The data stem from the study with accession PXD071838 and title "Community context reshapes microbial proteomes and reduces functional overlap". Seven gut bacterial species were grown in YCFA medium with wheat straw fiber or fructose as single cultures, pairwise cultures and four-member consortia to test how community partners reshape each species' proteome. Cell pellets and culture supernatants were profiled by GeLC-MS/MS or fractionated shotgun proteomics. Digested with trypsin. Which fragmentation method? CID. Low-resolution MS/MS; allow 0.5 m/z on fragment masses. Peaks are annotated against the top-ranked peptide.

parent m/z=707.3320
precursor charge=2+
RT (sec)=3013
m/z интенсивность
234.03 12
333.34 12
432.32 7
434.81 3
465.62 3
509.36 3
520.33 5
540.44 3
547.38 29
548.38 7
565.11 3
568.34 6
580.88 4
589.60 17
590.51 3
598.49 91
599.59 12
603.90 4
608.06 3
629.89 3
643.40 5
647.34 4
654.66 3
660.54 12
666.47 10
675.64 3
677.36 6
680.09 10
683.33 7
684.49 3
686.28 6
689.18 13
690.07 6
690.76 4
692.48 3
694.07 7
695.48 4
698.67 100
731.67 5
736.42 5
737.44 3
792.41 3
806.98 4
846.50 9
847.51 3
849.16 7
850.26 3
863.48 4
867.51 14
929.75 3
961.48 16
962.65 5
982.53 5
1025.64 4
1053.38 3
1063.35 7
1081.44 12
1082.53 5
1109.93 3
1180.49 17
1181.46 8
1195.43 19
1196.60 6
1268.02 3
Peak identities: y2 +SK = 234.03; y3 +V = 333.34; y4 +V = 432.32; y5 +D = 547.38; y6 +I = 660.54; y8 +DA = 846.50; y9 +D = 961.48; y11 +SM[Oxidation] = 1195.43; y11²⁺ = 598.49; b5 = 568.34; b6 +D = 683.33; b8 +AI = 867.51; b9 +D = 982.53; b10 +V = 1081.44; b11 +V = 1180.49; y6-NH3 = 643.40; y11-H2O²⁺ = 589.60; b7-H2O = 736.42; b10-H2O = 1063.35; p-H2O²⁺ = 698.67; y5+i = 548.38; b6+i = 684.49; b7-H2O+i = 737.44; y8+i = 847.51; y9+i = 962.65; b10+i = 1082.53; b11+i = 1181.46; y11+i = 1196.60
Peptide: AFSM[Oxidation]DDAIDVVSK (confident)
Mods: oxidation on M4 | Elemental formula: C60H96N14O23S | Monoisotopic mass: 1412.6493 Da | Precursor error: +0.1 ppm | Intensity explained: 72% | Bond coverage: 9 of 12 | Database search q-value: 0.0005 | Protein match: Alpha-1,4 glucan phosphorylase (SAMN02745229_03472, A0A1M6D8T3) | Residues: 307-319 | Residues the ladder does not order: A1-F2, S3-M4, S12-K13